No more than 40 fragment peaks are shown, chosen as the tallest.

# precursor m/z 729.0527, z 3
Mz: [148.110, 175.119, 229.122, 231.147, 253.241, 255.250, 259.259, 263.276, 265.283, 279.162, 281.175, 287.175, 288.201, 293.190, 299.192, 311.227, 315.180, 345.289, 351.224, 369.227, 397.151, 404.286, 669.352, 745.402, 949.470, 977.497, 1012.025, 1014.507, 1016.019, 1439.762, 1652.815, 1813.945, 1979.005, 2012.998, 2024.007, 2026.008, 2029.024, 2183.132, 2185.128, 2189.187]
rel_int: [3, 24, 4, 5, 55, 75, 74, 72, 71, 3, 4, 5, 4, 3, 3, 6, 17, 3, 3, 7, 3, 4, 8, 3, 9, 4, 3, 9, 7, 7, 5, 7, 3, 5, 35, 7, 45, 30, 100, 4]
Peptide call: [TMTpro]-VEPDK[TMTpro]C[Carbamidomethyl]ESQTDIR
Reliability: 0.90
Modified residues: a TMTpro tag on the N-terminus, a TMTpro tag on K5 and carbamidomethylation on C6 | Chemical formula: C79[13C]14H155N21[15N]4O32S | Theoretical neutral mass: 2184.1342 Da | Mass error: +1.0 ppm | Bonds covered: 5 of 12 | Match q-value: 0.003 | Stretches of unproven order: P3-D4, K5-D11
Fragment matches: y1 (175.119), y2 (288.201), b1 (404.286), b4 (745.402), b11++ (949.470), y11 (1652.815), precursor (2185.128)

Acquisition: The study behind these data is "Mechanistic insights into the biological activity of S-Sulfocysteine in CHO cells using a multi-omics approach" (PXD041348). Sample from Cricetulus griseus. The sample: run type: fraction series; strain: CHO-K1 GS; material: cells; extract: tryptic peptides, high pH reversed-phase fraction; fraction: fraction 1. The proteins were cleaved with trypsin. Analysis was carried out on timsTOF Pro.